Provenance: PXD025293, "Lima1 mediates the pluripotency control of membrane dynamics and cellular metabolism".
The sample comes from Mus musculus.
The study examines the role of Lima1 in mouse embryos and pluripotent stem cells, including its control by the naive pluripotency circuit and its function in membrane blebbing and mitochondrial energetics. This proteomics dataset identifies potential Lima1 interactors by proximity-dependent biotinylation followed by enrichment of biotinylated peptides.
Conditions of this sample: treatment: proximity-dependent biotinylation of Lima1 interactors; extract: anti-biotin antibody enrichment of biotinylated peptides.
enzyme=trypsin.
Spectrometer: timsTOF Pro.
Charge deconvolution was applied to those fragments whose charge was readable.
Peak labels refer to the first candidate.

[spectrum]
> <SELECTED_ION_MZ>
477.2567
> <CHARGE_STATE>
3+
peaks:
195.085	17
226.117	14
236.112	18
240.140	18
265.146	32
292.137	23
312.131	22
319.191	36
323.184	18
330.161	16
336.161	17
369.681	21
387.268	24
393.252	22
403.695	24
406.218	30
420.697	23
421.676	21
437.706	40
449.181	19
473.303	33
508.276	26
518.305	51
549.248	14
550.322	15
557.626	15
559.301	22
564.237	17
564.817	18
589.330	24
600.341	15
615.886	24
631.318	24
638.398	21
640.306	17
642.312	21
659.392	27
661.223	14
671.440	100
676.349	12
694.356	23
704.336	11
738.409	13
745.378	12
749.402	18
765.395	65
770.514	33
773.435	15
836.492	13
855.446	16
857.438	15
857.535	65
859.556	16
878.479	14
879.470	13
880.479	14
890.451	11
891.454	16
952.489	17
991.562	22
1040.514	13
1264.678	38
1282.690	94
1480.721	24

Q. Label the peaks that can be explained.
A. y3 +FVK at 393.25 | y4 +D at 508.28 | y5 +W at 694.36 | y6 +A at 765.40 | y7 +L at 878.48 | y8 +L at 991.56 | y9++ +H at 564.82 | y11 +PG at 1282.69 | y5-H2O at 676.35 | y11-H2O at 1264.68 | internal WDF at 449.18

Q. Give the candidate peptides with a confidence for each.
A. FPGHLLAWDFVK (prob. 99%)